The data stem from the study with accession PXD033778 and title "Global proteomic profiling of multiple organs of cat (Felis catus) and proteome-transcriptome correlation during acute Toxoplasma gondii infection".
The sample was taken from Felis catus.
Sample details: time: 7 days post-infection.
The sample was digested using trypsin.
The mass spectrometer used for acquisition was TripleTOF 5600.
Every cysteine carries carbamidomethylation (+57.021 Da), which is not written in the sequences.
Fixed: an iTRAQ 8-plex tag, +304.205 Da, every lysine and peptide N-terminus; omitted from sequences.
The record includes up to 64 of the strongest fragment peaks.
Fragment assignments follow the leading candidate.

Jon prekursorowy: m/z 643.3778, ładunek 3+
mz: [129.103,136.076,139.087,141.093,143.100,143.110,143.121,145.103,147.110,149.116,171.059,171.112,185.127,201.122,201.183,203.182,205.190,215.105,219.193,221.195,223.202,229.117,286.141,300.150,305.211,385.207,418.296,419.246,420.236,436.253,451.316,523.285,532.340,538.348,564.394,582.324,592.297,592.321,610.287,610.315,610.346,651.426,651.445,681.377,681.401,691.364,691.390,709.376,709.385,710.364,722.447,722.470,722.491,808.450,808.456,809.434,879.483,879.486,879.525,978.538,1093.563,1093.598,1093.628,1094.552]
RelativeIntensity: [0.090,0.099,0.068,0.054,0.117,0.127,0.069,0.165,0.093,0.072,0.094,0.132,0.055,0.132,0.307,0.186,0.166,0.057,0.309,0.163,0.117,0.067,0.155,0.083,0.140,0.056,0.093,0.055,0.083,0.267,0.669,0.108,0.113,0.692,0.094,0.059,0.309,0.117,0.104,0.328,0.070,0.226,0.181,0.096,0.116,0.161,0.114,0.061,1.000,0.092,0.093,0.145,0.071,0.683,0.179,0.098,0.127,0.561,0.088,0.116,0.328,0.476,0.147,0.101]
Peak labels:
mz,ion
451.316,y1
538.348,y2
651.426,y3
722.470,y4
436.253,b1
523.285,b2
610.315,b3
709.385,b4
808.456,b5
879.486,b6
1093.598,b8
592.297,b3-H2O
691.364,b4-H2O
582.324,a3
171.112,int VA
185.127,int LA
201.122,int IS
229.117,int DL
286.141,int AVD
385.207,int VAVD
305.211,whole tag
Sequence: MSSVVAVDLAISK [very likely]
Modified residues: only the fixed ones | Molecular formula: C71[13C]14H150N20[15N]2O25S | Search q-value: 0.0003 | Protein: Nidogen 1 (NID1, A0ABI7YTU5) | Residues: 1167-1179 | Species: Felis catus